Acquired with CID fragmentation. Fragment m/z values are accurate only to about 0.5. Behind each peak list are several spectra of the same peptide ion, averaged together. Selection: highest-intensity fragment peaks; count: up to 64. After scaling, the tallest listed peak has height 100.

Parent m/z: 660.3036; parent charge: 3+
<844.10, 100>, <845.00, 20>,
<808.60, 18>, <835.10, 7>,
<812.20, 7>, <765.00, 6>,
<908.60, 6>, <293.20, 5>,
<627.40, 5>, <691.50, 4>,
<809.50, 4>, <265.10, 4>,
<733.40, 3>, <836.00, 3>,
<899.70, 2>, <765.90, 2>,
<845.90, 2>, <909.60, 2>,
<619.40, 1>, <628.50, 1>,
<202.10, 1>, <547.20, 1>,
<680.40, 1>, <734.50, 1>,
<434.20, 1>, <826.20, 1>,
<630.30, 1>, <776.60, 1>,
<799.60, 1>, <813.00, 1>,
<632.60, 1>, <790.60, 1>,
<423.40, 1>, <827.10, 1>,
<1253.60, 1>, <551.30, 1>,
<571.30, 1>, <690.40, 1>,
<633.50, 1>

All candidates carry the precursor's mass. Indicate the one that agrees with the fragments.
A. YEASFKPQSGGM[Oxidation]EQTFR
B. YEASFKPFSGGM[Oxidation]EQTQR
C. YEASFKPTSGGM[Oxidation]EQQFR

A

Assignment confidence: 99%
Assignments: y11+ = 1253.60 | y11++ = 627.40 | y12++ +K = 691.50 | y13++ +F = 765.00 | y14++ +S = 808.60 | y15++ +A = 844.10 | y16++ +E = 908.60 | b2+ +YE = 293.20 | y15-H2O++ = 835.10 | a2+ = 265.10